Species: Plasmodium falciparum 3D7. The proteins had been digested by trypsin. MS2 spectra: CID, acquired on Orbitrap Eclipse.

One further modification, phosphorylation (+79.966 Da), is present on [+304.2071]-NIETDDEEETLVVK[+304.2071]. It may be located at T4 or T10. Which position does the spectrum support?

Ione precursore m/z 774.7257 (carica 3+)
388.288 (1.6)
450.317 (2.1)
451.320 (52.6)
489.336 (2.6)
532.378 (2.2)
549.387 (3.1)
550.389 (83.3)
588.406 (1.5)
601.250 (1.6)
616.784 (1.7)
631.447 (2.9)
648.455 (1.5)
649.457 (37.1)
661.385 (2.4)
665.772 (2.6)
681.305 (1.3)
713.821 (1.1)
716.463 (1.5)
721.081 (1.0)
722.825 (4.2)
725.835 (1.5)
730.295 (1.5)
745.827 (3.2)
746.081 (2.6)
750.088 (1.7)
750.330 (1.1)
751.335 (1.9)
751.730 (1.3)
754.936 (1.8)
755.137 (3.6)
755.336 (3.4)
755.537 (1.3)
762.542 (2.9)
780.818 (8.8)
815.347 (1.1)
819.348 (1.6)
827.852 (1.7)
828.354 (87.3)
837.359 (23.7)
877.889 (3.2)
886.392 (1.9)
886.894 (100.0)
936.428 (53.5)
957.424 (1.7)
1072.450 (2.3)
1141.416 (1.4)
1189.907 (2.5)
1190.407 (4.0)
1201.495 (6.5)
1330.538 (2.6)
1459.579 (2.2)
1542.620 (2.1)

T4 is the modified position, so the peptide reads [+304.2071]-NIET[+79.9663]DDEEETLVVK[+304.2071]. Agreement with b6 at 1072.450, b7 at 1201.495 and b8 at 1330.538 is found for T4 but not for T10.

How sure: 0.99
Assigned peaks: y1 = 451.32, y2-H2O = 532.38, y2 = 550.39, y3-H2O = 631.45, y3 = 649.46, b3 = 661.39, y4 = 762.54, b5 = 957.42, b6 = 1072.45, b7 = 1201.50, b8 = 1330.54, b9 = 1459.58, b10-H2O = 1542.62